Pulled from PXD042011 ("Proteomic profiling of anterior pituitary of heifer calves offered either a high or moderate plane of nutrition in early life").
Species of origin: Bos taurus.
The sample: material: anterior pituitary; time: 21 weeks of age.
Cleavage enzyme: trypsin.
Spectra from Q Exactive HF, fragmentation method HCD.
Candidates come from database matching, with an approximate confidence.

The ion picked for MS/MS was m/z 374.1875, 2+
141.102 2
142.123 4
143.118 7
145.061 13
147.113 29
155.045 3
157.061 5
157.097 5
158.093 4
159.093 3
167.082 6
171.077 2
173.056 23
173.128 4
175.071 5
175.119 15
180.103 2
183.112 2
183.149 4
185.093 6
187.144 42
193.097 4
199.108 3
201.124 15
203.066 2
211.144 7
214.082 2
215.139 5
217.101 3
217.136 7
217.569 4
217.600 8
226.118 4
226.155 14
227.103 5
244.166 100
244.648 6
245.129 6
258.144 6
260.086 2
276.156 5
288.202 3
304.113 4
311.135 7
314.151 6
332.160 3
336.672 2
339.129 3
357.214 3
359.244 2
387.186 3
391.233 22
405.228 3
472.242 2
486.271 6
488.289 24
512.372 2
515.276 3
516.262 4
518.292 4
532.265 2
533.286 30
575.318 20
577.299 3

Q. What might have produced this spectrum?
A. GDSPFPK 95%

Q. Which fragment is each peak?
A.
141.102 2 n/a
142.123 4 n/a
143.118 7 n/a
145.061 13 a2
147.113 29 y1
155.045 3 b2-H2O
157.061 5 n/a
157.097 5 int SP-CO
158.093 4 n/a
159.093 3 n/a
167.082 6 int SP-H2O
171.077 2 n/a
173.056 23 b2
173.128 4 n/a
175.071 5 int DS-CO
175.119 15 n/a
180.103 2 n/a
183.112 2 n/a
183.149 4 n/a
185.093 6 int SP
187.144 42 n/a
193.097 4 n/a
199.108 3 n/a
201.124 15 n/a
203.066 2 int DS
211.144 7 n/a
214.082 2 n/a
215.139 5 n/a
217.101 3 n/a
217.136 7 n/a
217.569 4 n/a
217.600 8 n/a
226.118 4 n/a
226.155 14 y2-H2O
227.103 5 n/a
244.166 100 y2
244.648 6 y4²⁺
245.129 6 int PF
258.144 6 n/a
260.086 2 b3
276.156 5 n/a
288.202 3 n/a
304.113 4 n/a
311.135 7 n/a
314.151 6 int SPF-H2O
332.160 3 int SPF
336.672 2 y6-H2O²⁺
339.129 3 b4-H2O
357.214 3 n/a
359.244 2 n/a
387.186 3 n/a
391.233 22 y3
405.228 3 n/a
472.242 2 n/a
486.271 6 n/a
488.289 24 y4
512.372 2 n/a
515.276 3 n/a
516.262 4 n/a
518.292 4 n/a
532.265 2 n/a
533.286 30 n/a
575.318 20 y5
577.299 3 n/a

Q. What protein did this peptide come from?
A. Aldo-keto reductase family 1 member A1 (AKR1A1, Q3ZCJ2), residues 121 to 127.

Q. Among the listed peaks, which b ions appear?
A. b2 and b3.

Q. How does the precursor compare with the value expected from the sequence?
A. The m/z calculates to 374.1872, so the error is +0.7 ppm.